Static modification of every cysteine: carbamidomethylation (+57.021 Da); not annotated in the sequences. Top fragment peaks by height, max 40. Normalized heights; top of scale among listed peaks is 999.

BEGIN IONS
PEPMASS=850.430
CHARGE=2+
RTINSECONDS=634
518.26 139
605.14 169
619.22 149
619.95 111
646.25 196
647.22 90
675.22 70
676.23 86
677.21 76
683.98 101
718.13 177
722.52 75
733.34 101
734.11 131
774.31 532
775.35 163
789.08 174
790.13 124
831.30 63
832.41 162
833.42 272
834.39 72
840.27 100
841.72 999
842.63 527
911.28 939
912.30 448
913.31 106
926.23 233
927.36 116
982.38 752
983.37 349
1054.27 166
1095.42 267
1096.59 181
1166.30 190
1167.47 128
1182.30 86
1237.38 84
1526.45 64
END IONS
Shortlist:
  AYVEAALAHQQNTQR, probability 99%
Elemental formula: C72H114N24O24; Cleavages seen: 10 of 14; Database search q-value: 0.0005; From protein: CTP synthase (pyrG, B2U9C0); Protein positions: 536-550; Measured neutral mass: 1698.845 Da; Residues whose order the peaks leave open: A1-Y2, N12-R15
Fragment matches:
ion	m/z
y7	911.28
y8	982.38
y6	774.31
y7 13C	912.30
y8 13C	983.37
y9	1095.42
b9	926.23
y5	646.25
y10	1166.30
y9 13C	1096.59
b7	718.13
b8	789.08
b6	605.14
b10	1054.27
y6 13C	775.35
y11++	619.22
y4	518.26
y10 13C	1167.47
b9 13C	927.36
y12++	683.98
y13++	733.34
y5 13C	647.22
b11	1182.30
y11	1237.38

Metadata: The proteins were cleaved with trypsin. Source instrument: LTQ Orbitrap. The fragment scans are low resolution (about ±0.5 m/z).